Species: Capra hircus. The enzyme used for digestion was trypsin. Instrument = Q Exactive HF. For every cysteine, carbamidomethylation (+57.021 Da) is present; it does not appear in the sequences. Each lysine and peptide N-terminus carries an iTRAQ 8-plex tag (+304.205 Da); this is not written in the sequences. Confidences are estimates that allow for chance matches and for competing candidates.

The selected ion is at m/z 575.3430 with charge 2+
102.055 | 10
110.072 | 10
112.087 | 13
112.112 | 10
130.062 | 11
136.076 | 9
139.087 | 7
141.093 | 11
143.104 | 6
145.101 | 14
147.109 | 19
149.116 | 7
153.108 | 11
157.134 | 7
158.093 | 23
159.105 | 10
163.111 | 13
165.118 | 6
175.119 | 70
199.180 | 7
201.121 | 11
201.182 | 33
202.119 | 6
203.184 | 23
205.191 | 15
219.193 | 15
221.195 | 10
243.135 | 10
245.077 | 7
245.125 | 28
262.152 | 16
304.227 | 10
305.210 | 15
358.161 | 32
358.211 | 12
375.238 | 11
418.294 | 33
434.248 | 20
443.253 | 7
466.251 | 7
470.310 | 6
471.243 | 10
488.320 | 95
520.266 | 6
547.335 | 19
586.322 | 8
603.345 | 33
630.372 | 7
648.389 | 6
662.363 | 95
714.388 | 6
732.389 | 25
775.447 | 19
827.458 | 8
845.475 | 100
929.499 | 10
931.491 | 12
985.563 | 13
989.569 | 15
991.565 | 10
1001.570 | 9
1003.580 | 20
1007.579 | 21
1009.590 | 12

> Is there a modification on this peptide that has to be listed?
No, none to report.

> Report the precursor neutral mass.
Result 1148.671 Da; calc: (m/z − 1.00728) × 2.

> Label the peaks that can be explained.
102.055 = imm(E); 112.087 = imm(R-NH3); 158.093 = y1-NH3; 175.119 = y1; 201.121 = internal LS; 245.077 = internal ED; 245.125 = y2-NH3; 262.152 = y2; 358.161 = internal EDI; 358.211 = y3-NH3; 375.238 = y3; 418.294 = b1; 470.310 = y4-H2O; 471.243 = internal EDIL; 488.320 = y4; 547.335 = b2; 586.322 = y5-NH3; 603.345 = y5; 662.363 = b3; 714.388 = y6-H2O; 732.389 = y6; 775.447 = b4

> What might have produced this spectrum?
LEDILSR, very high, 99%

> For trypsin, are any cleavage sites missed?
The peptide contains none.

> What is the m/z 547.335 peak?
m/z 547.335 is b2: the first 2 residues (LE), charge 1+.

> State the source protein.
E3 ubiquitin-protein ligase (A0A8C2PGN4), residues 1114 to 1120; the same sequence is also encoded elsewhere (other genes: 1).